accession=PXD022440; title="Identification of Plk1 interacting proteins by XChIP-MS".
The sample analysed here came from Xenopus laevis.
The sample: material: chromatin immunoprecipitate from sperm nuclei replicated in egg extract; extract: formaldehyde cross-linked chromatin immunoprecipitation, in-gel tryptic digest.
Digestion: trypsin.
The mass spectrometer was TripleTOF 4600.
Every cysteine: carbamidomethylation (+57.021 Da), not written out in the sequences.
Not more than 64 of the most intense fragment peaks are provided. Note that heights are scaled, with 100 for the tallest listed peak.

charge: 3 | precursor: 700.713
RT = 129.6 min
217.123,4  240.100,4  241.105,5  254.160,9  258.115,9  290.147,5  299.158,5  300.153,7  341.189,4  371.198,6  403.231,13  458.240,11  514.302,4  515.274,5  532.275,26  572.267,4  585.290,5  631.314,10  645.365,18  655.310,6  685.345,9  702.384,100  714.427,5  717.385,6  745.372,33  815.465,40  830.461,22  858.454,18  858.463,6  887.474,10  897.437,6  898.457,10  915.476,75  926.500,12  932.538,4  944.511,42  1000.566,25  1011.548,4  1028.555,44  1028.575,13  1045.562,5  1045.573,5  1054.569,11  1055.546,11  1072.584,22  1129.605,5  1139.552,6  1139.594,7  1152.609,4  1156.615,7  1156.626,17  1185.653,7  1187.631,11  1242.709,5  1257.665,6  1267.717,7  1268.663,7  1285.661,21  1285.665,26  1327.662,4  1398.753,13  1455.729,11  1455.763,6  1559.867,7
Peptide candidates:
* RPFTENLGLQELGIELDR, probability 0.99
Elemental formula: C92H150N26O30
Monoisotopic mass: 2099.1011 Da
Share of listed intensity explained: 73%
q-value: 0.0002
Taxon: Xenopus laevis
Residues whose order the peaks leave open: R1-P2, F3-E5, D17-R18
Fragment matches: 702.384 = y6; 915.476 = b8; 1028.555 = b9; 944.511 = y8; 815.465 = y7; 745.372 = b6; 532.275 = y4; 1000.566 = a9; 1072.584 = y9; 830.461 = a7; 1285.661 = b11; 645.365 = y5; 858.454 = b7; 403.231 = y3; 1398.753 = b12; 926.500 = y8-H2O; 1055.546 = y9-NH3; 458.240 = b8++; 1054.569 = y9-H2O; 898.457 = b8-NH3; 631.314 = b5; 887.474 = a8; 254.160 = b2; 685.345 = y6-NH3; 1139.594 = b10-NH3; 1156.615 = b10; 1185.653 = y10; 1257.665 = a11; 1455.763 = b13; 290.147 = y2